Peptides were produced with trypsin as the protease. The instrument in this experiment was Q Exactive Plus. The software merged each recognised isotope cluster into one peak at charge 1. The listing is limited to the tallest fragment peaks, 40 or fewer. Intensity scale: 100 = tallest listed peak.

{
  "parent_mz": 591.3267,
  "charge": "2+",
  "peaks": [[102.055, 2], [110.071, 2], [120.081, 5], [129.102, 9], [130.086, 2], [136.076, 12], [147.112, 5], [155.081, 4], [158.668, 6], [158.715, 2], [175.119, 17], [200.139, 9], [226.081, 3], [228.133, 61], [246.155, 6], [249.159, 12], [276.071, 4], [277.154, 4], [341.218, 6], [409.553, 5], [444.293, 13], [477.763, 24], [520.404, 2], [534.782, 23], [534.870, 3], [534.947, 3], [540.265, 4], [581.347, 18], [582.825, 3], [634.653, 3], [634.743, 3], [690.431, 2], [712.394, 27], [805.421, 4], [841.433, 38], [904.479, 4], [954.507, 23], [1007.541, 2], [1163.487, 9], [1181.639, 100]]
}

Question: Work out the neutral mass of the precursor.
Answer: Evaluating 2 × (m/z − 1.00728) gives 1180.639 Da.

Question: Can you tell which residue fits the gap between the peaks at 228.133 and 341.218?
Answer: The separation is 113.085, consistent with leucine or isoleucine (L/I) at residue mass 113.084.

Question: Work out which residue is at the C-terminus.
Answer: Arginine (R)

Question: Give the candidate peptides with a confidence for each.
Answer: LNIEMHAVVR
Posterior probability: 0.99
Alternative assignments: none in contention

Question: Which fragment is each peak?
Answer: 102.055: immonium E, 110.071: immonium H, 175.119: y(1), 200.139: a(2), 228.133: b(2), 341.218: b(3), 444.293: y(4), 477.763: y(8)++, 534.782: y(9)++, 581.347: y(5), 712.394: y(6), 841.433: y(7), 954.507: y(8), 1007.541: b(9), 1181.639: precursor

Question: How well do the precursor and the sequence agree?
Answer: Expected m/z 591.3266; deviation +0.2 ppm.

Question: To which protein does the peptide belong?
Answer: Peroxisomal ATPase PEX1 (PEX1, O43933), residues 422 to 431.

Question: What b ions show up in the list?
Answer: b2, b3 and b9.

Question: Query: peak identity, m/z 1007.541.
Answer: The peak at m/z 1007.541 comes from b(9), that is, the first 9 residues (LNIEMHAVV), charge 1+.